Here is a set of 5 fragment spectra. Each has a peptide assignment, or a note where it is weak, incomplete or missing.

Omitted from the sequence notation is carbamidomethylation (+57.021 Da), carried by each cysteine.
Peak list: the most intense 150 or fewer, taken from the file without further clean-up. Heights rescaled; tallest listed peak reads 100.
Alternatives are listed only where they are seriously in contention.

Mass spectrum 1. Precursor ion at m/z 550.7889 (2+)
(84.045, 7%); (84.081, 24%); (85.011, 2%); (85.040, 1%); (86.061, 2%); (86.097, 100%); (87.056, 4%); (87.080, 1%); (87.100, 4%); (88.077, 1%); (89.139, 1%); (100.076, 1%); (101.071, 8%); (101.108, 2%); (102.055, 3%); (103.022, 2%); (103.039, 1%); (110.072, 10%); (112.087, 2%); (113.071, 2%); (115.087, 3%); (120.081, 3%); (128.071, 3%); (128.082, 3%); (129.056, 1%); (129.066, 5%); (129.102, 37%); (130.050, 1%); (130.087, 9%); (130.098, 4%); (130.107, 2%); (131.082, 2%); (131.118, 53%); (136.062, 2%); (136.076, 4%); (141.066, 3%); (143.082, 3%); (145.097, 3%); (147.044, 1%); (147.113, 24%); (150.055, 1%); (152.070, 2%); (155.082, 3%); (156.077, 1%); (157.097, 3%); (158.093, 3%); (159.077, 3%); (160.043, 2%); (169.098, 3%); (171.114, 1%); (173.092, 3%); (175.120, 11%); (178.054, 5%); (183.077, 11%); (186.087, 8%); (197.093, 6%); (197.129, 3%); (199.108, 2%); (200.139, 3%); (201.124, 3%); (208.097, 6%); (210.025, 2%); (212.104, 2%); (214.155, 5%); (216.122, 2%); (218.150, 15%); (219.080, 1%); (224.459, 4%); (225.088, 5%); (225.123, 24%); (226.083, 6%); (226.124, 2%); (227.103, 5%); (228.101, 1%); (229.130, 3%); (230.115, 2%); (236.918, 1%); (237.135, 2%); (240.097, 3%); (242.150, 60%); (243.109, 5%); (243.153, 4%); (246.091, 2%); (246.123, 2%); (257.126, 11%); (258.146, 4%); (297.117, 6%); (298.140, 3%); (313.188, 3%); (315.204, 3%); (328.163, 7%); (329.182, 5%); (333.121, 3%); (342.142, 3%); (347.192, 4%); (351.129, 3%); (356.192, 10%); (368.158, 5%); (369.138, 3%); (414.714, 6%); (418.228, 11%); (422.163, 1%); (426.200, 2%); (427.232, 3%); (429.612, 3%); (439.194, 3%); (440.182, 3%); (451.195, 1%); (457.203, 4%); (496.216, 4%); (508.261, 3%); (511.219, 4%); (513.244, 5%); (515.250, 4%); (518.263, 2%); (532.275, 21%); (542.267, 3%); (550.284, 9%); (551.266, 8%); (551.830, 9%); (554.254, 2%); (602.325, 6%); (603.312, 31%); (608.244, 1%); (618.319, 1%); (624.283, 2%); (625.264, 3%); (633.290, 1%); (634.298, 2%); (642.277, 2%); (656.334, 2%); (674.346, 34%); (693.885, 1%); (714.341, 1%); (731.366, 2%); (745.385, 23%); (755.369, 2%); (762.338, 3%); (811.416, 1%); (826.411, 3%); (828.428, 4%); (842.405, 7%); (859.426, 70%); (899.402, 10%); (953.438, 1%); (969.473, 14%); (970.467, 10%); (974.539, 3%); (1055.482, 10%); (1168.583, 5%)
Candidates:
1. LQNAAANAEAK	0.99
Fragment annotation: imm. E-18 = 84.05; imm. K-17 = 84.08; imm. L/I = 86.10; imm. N = 87.06; imm. L/I iso1 = 87.10; imm. Q = 101.07; imm. K = 101.11; imm. E = 102.06; internal-AA-28 = 115.09; y1-18 = 129.10; y1-17 = 130.09; internal-AA = 143.08; y1 = 147.11; internal-NA-28 = 158.09; internal-NA = 186.09; y2-18 = 200.14; y2-17 = 201.12; a2 = 214.16; y2 = 218.15; b2-17 = 225.12; b2-17 iso1 = 226.12; b2 = 242.15; internal-QN = 243.11; b2 iso1 = 243.15; internal-NAA = 257.13; internal-NAAA = 328.16; y3-18 = 329.18; y3 = 347.19; b3 = 356.19; y4 = 418.23; b4 = 427.23; y5-17 = 515.25; y5 = 532.28; y6 = 603.31; y7-18 = 656.33; y7 = 674.35; y8 = 745.39; y9-17 = 842.41; y9 = 859.43; y10-18 = 969.47

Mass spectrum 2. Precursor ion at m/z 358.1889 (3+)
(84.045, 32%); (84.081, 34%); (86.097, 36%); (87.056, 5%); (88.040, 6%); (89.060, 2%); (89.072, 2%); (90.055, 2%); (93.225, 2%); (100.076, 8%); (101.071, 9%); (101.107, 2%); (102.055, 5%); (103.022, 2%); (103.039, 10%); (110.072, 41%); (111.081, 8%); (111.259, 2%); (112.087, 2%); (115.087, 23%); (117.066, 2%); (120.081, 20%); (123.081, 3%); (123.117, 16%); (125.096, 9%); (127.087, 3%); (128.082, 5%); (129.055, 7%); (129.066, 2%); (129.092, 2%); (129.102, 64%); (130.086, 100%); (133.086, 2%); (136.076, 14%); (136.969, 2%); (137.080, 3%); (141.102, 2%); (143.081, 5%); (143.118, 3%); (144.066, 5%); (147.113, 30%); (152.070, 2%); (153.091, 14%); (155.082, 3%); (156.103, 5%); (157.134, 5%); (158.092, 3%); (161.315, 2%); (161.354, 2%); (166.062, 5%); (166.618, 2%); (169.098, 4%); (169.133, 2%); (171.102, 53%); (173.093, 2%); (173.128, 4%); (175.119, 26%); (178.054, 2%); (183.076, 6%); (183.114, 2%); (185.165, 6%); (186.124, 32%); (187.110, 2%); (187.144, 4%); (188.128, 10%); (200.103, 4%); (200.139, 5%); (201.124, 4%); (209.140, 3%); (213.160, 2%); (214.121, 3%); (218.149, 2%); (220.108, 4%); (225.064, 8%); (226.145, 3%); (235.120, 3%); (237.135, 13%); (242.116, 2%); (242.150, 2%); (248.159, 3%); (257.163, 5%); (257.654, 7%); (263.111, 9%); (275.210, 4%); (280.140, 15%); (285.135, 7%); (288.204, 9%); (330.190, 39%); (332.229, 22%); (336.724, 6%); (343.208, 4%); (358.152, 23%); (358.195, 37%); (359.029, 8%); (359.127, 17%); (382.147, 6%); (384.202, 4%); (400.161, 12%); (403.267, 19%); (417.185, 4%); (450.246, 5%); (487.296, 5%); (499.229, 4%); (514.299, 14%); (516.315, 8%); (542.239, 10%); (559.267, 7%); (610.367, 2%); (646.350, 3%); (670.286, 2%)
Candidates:
1. (carb)-VHFDQAGKK	0.85
Fragment annotation: imm. Q-17 = 84.05; imm. K-17 = 84.08; imm. D = 88.04; imm. Q = 101.07; imm. K = 101.11; imm. H = 110.07; a1 = 115.09; imm. F = 120.08; y1-18 = 129.10; y1-17 = 130.09; b1 = 143.08; y1 = 147.11; y3^2 = 166.62; internal-AGK = 257.16; y5-17^2 = 257.65; y2 = 275.21; b2 = 280.14; y3 = 332.23; internal-HFD = 400.16; y4 = 403.27; y5-17 = 514.30; b4 = 542.24; y6 = 646.35

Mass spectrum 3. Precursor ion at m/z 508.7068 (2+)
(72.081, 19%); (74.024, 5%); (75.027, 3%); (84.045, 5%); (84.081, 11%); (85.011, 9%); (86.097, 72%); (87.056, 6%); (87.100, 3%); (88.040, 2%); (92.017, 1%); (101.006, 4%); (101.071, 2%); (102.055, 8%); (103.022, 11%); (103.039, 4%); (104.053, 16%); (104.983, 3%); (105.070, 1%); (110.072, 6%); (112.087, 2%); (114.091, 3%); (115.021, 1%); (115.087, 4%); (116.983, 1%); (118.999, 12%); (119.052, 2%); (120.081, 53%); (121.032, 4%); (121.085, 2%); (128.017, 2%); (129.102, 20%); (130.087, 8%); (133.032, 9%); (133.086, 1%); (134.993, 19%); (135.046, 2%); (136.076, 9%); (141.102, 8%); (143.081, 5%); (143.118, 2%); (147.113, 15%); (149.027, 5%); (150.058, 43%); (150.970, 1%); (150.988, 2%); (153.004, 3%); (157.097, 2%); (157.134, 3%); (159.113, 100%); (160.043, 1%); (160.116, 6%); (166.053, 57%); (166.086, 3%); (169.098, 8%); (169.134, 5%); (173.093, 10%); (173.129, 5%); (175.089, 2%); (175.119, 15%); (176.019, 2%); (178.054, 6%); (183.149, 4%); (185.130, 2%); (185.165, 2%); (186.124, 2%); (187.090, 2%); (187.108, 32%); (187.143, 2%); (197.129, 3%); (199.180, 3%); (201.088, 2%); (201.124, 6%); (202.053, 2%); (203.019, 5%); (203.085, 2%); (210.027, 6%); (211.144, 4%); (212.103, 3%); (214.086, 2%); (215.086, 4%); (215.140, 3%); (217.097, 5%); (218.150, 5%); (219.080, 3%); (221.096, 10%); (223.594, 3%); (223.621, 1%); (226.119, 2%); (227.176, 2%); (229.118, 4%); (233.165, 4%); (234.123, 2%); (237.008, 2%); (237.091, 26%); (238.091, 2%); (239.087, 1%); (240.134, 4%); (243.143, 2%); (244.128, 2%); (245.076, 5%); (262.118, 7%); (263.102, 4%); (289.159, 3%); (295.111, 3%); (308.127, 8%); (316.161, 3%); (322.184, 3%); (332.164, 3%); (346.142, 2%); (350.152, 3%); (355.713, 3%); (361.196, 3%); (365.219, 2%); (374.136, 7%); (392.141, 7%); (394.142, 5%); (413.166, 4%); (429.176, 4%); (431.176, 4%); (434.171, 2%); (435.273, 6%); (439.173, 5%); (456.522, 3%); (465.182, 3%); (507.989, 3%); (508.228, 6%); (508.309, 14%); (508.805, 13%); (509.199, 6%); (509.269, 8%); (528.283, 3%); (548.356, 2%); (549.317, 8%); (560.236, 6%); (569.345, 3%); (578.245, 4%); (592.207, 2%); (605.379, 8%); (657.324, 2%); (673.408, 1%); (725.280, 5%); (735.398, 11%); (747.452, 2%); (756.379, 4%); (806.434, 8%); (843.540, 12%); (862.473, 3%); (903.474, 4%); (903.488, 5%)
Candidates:
1. SVEDFMAAM(ox)	0.75
2. SVEDFM(ox)AAM	0.25
The site of the modification is ambiguous.
Fragment annotation for the first candidate: imm. V = 72.08; imm. E-18 = 84.05; imm. D = 88.04; imm. E = 102.06; imm. M = 104.05; imm. F = 120.08; imm. F iso1 = 121.09; a2 = 159.11; a2 iso1 = 160.12; y1 = 166.05; b2-18 = 169.10; y2-64 = 173.09; b2 = 187.11; y2-18 = 219.08; y2 = 237.09; y3-64 = 244.13; y3 = 308.13; internal-FMA = 350.15; internal-DFM = 394.14; b4-18 = 413.17; b4 = 431.18; y4 = 439.17; internal-DFMA = 465.18; b5-18 = 560.24; b5 = 578.25

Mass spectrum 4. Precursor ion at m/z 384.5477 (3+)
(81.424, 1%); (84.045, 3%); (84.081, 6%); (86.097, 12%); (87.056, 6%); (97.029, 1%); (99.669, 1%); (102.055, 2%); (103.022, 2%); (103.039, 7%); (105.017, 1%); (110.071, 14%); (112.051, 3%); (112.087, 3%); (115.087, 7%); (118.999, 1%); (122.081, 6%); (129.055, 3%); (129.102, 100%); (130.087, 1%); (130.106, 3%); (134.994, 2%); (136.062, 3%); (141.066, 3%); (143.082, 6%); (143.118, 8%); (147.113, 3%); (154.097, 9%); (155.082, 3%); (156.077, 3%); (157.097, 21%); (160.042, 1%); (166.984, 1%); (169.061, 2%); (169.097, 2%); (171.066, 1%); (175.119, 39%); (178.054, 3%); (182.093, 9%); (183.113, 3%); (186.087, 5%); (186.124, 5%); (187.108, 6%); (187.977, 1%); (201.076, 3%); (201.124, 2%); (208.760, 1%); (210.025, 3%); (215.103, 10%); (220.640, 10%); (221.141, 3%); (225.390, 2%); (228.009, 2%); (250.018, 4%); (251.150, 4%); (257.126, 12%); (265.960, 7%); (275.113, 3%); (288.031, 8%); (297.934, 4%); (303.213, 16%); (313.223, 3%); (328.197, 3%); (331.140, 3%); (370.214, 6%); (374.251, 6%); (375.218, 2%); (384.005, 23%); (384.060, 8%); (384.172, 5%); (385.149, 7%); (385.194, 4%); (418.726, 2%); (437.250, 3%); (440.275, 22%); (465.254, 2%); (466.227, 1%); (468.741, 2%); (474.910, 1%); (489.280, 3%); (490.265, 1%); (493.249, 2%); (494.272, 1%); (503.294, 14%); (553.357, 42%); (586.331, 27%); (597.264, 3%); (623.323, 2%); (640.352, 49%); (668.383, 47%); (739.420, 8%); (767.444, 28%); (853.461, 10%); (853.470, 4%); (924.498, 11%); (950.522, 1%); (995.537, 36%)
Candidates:
1. GVAANVHEAKR	0.99
Fragment annotation: imm. E-18 = 84.05; imm. K-17 = 84.08; imm. N = 87.06; imm. E = 102.06; imm. H = 110.07; imm. R-17 = 112.09; internal-AA-28 = 115.09; a2 = 129.10; a2 iso1 = 130.11; internal-AA = 143.08; b2 = 157.10; y1 = 175.12; internal-AN = 186.09; internal-AAN = 257.13; y2 = 303.21; y6^2 = 370.21; y3 = 374.25; y7-17^2 = 418.73; b6-18 = 494.27; y4 = 503.29; y5-17 = 623.32; y5 = 640.35; y6 = 739.42; y7 = 853.46; y8 = 924.50; y9 = 995.54

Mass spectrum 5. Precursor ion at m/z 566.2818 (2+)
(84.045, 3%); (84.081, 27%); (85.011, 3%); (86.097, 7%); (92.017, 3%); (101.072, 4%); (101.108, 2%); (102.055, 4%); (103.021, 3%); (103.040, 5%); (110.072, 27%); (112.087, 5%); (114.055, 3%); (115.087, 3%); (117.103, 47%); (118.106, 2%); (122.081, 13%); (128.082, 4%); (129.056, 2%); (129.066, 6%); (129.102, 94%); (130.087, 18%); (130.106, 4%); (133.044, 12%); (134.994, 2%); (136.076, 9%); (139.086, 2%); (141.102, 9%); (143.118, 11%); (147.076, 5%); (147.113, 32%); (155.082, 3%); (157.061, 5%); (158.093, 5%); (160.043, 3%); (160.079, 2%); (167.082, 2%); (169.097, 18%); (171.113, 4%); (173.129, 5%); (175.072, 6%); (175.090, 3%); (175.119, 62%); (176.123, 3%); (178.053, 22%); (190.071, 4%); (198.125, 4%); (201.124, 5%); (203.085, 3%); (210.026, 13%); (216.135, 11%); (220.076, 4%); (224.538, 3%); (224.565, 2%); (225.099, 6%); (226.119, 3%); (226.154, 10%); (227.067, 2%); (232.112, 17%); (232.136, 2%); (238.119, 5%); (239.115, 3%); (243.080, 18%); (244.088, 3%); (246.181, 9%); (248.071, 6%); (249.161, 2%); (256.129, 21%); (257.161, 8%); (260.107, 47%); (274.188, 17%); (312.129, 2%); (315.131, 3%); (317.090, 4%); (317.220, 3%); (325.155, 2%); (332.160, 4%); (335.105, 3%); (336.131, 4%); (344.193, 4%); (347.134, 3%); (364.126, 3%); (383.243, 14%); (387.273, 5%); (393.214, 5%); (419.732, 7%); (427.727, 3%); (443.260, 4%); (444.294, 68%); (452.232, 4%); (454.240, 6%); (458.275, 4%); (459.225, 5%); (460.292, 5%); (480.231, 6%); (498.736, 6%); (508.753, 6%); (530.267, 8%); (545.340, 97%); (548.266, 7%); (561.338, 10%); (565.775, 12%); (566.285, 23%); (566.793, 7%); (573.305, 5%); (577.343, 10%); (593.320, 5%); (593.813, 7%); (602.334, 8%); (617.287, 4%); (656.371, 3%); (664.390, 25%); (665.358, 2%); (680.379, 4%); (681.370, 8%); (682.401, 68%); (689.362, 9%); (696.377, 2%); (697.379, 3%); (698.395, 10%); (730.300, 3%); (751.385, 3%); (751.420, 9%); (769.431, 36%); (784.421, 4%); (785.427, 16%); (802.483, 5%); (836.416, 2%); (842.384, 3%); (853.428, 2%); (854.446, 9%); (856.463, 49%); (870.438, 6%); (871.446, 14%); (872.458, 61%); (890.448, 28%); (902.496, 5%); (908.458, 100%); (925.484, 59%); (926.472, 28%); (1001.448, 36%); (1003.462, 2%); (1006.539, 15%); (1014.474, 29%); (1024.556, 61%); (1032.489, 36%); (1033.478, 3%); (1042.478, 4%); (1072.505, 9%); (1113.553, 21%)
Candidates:
1. VCSSH(ox)TGLVR	0.65
Fragment annotation: imm. L/I = 86.10; imm. H = 110.07; imm. R-17 = 112.09; imm. C(cam) = 133.04; y1-17 = 158.09; y1 = 175.12; y1 iso1 = 176.12; a2 = 232.11; y2-17 = 257.16; b2 = 260.11; y2 = 274.19; internal-H(ox)TG = 312.13; internal-CSS-18 = 317.09; internal-CSS = 335.11; b3 = 347.13; y3 = 387.27; y7^2 = 393.21; y8-18^2 = 427.73; y4 = 444.29; y5 = 545.34; precursor^2 = 566.29; y6-18 = 680.38; y6-17 = 681.37; y6 = 698.40; y7 = 785.43; y8-18 = 854.45; y8 = 872.46; y9-18 = 1014.47; y9 = 1032.49

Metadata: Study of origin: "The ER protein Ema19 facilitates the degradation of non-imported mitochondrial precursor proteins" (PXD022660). Organisms in this study: Chlamydomonas reinhardtii and Saccharomyces cerevisiae. Protease used: trypsin. The instrument used was Q Exactive HF. Where isotope peaks gave a fragment's charge, it was converted to its singly charged m/z.